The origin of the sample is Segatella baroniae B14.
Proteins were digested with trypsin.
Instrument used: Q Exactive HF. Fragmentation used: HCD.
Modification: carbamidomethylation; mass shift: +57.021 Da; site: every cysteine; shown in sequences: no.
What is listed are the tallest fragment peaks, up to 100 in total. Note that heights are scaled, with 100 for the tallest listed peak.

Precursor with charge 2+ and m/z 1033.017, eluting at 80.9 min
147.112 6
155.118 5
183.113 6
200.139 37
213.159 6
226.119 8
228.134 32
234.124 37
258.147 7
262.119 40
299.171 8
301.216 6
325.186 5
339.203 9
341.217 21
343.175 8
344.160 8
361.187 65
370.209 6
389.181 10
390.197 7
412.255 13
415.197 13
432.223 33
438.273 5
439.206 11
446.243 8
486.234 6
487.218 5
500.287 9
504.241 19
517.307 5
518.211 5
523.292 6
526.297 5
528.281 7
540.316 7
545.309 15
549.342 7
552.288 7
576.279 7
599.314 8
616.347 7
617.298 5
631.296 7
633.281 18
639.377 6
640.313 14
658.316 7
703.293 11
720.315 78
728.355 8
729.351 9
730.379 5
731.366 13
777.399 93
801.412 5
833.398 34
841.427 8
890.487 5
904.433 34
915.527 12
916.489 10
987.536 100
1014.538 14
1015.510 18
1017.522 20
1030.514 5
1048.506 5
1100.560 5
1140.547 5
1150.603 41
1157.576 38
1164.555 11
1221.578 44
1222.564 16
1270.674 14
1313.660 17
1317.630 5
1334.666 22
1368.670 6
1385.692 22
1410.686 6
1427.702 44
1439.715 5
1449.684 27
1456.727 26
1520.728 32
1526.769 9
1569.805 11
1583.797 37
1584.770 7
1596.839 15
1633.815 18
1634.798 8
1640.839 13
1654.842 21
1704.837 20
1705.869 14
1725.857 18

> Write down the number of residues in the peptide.
A total of 19 residues.

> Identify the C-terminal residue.
K = lysine.

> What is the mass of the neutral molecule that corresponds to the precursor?
2064.019 Da, where the mass equals 2 times (m/z − 1.00728).

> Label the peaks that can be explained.
147.112 y1 +K, 390.197 y3 +NE, 504.241 y4 +N, 633.281 y5 +E, 720.315 y6 +S, 833.398 y7 +I, 904.433 y8 +A, 1017.522 y9 +L, 1164.555 y10 +M[+15.9949], 1221.578 y11 +G, 1334.666 y12 +L, 1449.684 y13 +D, 1520.728 y14 +A, 1633.815 y15 +L, 1704.837 y16 +A, 262.119 b2 +NF, 361.187 b3 +V, 432.223 b4 +A, 545.309 b5 +L, 616.347 b6 +A, 731.366 b7 +D, 1048.506 b10 +LGM[+15.9949], 258.147 y2-H2O, 486.234 y4-H2O, 487.218 y4-NH3, 703.293 y6-NH3, 1100.560 y10-CH4SO, 1157.576 y11-CH4SO, 1317.630 y12-NH3, 1385.692 y13-CH4SO, 1456.727 y14-CH4SO, 1569.805 y15-CH4SO, 1640.839 y16-CH4SO, 343.175 b3-H2O, 344.160 b3-NH3, 415.197 b4-NH3, 528.281 b5-NH3, 599.314 b6-NH3, 1030.514 b10-H2O, 234.124 a2

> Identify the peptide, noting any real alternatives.
NFVALADLGM[+15.9949]LAISENNEK, confident

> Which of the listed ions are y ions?
y1, y3, y4, y5, y6, y7, y8, y9, y10, y11, y12, y13, y14, y15 and y16.

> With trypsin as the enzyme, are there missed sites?
No.

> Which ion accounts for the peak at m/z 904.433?
It is y8 at m/z 904.433: the last 8 residues (AISENNEK), charge 1+.